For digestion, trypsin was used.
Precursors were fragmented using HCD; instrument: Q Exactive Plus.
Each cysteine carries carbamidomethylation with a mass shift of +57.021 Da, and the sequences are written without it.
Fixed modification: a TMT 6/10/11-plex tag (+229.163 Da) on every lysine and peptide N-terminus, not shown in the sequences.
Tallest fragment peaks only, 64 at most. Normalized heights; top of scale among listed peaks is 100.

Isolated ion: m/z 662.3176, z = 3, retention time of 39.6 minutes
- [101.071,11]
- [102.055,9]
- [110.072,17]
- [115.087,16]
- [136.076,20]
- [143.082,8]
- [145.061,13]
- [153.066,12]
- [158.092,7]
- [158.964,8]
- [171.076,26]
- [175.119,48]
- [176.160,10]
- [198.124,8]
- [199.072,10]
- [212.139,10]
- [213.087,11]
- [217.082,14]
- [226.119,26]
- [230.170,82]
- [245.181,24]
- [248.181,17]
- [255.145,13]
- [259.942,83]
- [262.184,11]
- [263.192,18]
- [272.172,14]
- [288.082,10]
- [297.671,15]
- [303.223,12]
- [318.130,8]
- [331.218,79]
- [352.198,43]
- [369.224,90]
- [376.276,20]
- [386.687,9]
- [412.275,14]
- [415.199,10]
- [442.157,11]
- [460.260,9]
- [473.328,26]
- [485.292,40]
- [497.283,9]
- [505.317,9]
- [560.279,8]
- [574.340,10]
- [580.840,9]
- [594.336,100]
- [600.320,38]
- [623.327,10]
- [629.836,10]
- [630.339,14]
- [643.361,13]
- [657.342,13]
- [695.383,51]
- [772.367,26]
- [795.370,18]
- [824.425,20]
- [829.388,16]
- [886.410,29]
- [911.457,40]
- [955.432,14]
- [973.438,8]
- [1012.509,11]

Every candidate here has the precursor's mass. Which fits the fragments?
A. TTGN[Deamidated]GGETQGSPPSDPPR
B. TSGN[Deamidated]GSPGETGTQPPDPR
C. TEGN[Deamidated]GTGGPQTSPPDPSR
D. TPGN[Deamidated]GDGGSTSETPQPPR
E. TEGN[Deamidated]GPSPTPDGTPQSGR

Candidate D. Matched fragment ions of the b and y series: 4 for A, 3 for B, 3 for C, 18 for D and 3 for E.

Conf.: 0.99
Marked peaks:
imm Q 101.071
imm E 102.055
int(GS) 145.061
y1-NH3+ 158.092
y1+ 175.119
int(PQ-CO) 198.124
int(SE-H2O) 199.072
int(SE) 217.082
int(PQ) 226.119
whole tag 230.170
y2-NH3+ 255.145
y2+ 272.172
int(N[Deamidated]GD) 288.082
y5++ 297.671
a1+ 303.223
int(TSE) 318.130
b1+ 331.218
y3-NH3+ 352.198
y3+ 369.224
int(PGN[Deamidated]GD) 442.157
b3+ 485.292
y4+ 497.283
y5+ 594.336
b4+ 600.320
b5+ 657.342
y6+ 695.383
b6+ 772.367
y7+ 824.425
b7+ 829.388
b8+ 886.410
y8+ 911.457
b9-H2O+ 955.432
b9+ 973.438
y9+ 1012.509